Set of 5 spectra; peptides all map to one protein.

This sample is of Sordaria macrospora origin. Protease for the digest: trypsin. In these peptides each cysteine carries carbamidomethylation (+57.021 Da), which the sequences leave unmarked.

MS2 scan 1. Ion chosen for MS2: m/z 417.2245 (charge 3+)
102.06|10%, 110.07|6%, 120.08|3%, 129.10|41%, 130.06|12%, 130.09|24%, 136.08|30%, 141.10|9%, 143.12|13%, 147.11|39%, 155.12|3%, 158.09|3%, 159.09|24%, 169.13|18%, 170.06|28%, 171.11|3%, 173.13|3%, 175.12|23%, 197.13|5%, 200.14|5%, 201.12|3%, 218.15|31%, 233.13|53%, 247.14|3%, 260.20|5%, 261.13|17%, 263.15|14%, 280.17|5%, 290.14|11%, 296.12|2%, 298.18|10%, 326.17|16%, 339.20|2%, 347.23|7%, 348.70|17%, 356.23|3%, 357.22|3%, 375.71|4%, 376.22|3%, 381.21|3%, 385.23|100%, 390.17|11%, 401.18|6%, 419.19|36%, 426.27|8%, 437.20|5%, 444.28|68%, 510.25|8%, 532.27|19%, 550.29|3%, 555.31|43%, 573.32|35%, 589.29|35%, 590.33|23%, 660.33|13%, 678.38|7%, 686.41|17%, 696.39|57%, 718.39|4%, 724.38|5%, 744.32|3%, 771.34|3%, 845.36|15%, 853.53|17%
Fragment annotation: 175.12: y1 +R, 290.14: y2 +D, 419.19: y3 +E, 589.29: y5 +GL, 660.33: y6 +A, 356.23: b3 +KNI, 590.33: b5 +AY, 718.39: b7 +AG, 158.09: y1-NH3, 401.18: y3-H2O, 339.20: b3-NH3, 102.06: imm E, 136.08: imm Y
Call: KNIAYAGLEDR, 99%

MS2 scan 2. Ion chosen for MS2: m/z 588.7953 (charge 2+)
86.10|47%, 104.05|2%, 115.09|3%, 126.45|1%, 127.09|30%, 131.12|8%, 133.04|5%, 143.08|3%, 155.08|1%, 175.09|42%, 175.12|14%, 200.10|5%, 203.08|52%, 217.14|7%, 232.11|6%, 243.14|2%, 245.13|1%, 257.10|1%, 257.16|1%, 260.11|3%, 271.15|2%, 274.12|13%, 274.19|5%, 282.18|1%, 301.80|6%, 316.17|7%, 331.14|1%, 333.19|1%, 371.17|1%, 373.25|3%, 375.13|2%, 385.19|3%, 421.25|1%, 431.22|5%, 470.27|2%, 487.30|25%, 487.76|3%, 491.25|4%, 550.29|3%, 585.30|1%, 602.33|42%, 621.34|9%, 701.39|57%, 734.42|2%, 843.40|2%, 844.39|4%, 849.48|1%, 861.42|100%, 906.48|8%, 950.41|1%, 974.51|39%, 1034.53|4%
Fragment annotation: 175.12: y1 +R, 274.19: y2 +V, 373.25: y3 +V, 487.30: y4 +N, 602.33: y5 +D, 701.39: y6 +V, 861.42: y7 +C, 431.22: y7++, 974.51: y8 +I, 487.76: y8++, 203.08: b2 +AM, 316.17: b3 +I, 257.16: y2-NH3, 470.27: y4-NH3, 585.30: y5-NH3, 844.39: y7-NH3, 175.09: a2, 217.14: internal MI-CO, 232.11: internal CV-CO, 245.13: internal MI, 260.11: internal CV, 274.12: internal IC, 375.13: internal CVD, 86.10: imm L/I, 104.05: imm M, 133.04: imm C(cam)
Call: AMICVDNVVR, 99%

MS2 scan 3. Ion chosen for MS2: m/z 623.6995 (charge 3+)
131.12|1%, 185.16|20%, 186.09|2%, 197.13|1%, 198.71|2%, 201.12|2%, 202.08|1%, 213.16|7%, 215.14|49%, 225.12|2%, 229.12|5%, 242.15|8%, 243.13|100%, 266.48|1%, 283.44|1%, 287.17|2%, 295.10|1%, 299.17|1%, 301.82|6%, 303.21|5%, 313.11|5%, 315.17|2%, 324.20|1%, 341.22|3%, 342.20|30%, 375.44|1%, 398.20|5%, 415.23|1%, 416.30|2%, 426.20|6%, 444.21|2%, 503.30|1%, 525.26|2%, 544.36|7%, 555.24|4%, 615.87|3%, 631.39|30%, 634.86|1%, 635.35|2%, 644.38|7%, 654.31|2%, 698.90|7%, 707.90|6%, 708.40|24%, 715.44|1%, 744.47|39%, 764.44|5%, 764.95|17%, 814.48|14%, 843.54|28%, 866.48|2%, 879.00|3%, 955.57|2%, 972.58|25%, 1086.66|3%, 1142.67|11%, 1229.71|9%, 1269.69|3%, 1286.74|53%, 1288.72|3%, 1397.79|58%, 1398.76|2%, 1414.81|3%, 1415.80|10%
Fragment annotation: 303.21: y2 +RK, 416.30: y3 +L, 544.36: y4 +Q, 631.39: y5 +S, 744.47: y6 +L, 843.54: y7 +V, 972.58: y8 +E, 1142.67: y10 +GL, 1229.71: y11 +S, 1286.74: y12 +G, 1414.81: y13 +Q, 707.90: y13++, 764.44: y14++ +I, 243.13: b2 +IE, 342.20: b3 +V, 955.57: y8-NH3, 635.35: y12-NH3++, 1397.79: y13-NH3, 698.90: y13-H2O++, 225.12: b2-H2O, 324.20: b3-H2O, 215.14: a2, 185.16: internal VI-CO, 186.09: internal QG, 201.12: internal LS, 202.08: internal GSG, 213.16: internal VI, 229.12: internal EV, 242.15: internal IQ, 299.17: internal IQG, 315.17: internal GSGL, 341.22: internal VIQ
Call: IEVIQGSGLEVLSQLRK, 99%

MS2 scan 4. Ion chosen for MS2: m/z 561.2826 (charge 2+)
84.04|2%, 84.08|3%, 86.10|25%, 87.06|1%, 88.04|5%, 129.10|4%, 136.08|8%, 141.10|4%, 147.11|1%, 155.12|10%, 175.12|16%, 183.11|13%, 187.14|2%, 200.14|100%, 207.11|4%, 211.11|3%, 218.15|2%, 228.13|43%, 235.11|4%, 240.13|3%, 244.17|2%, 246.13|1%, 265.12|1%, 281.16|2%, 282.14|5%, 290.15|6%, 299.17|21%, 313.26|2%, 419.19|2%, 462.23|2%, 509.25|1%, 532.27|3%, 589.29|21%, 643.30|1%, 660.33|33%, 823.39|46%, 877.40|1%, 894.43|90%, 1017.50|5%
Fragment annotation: 175.12: y1 +R, 290.15: y2 +D, 419.19: y3 +E, 532.27: y4 +L, 589.29: y5 +G, 660.33: y6 +A, 823.39: y7 +Y, 894.43: y8 +A, 228.13: b2 +NI, 299.17: b3 +A, 462.23: b4 +Y, 643.30: y6-NH3, 877.40: y8-NH3, 211.11: b2-NH3, 281.16: b3-H2O, 282.14: b3-NH3, 87.06: a1, 200.14: a2, 207.11: internal AY-CO, 235.11: internal AY, 84.04: imm E-H2O, 86.10: imm L/I, 88.04: imm D, 136.08: imm Y
Call: NIAYAGLEDR, 99%

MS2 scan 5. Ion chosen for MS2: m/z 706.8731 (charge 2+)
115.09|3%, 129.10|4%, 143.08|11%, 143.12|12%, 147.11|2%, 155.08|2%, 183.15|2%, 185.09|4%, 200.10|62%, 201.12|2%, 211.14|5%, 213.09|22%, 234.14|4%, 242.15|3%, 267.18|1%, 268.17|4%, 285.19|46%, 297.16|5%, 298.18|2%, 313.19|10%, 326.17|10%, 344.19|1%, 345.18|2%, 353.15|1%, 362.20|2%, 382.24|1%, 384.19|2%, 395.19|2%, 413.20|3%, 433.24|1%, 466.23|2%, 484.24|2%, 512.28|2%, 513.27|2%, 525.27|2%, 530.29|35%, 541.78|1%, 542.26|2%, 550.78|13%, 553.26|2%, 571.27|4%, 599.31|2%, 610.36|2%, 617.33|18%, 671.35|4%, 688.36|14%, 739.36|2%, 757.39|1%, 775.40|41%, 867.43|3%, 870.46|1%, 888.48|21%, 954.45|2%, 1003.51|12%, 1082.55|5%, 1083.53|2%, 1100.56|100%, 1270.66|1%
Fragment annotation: 147.11: y1 +K, 234.14: y2 +S, 362.20: y3 +Q, 433.24: y4 +A, 530.29: y5 +P, 617.33: y6 +S, 688.36: y7 +A, 775.40: y8 +S, 888.48: y9 +I, 1003.51: y10 +D, 1100.56: y11 +P, 550.78: y11++, 1270.66: y13 +GL, 143.08: b2 +AA, 200.10: b3 +G, 313.19: b4 +L, 525.27: b6 +PD, 129.10: y1-H2O, 344.19: y3-H2O, 345.18: y3-NH3, 512.28: y5-H2O, 513.27: y5-NH3, 599.31: y6-H2O, 757.39: y8-H2O, 870.46: y9-H2O, 1082.55: y11-H2O, 1083.53: y11-NH3, 541.78: y11-H2O++, 115.09: a2, 285.19: a4, 183.15: internal LP-CO, 185.09: internal SP, 201.12: internal IS, 211.14: internal LP, 213.09: internal PD, 242.15: internal AGL, 268.17: internal GLP, 297.16: internal PAQ, 326.17: internal LPD, 384.19: internal SPAQ, 413.20: internal PDIS, 484.24: internal PDISA, 571.27: internal PDISAS
Call: AAGLPDISASPAQSK, 99%

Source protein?
O-methyltransferase (SMACR_05047, A0A8S8ZZ85).

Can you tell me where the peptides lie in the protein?
AAGLPDISASPAQSK (52-66), KNIAYAGLEDR (118-128), NIAYAGLEDR (119-128), IEVIQGSGLEVLSQLRK (129-145), AMICVDNVVR (182-191).

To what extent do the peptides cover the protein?
Residues covered: 53; residues in the protein: 246; coverage: 22%.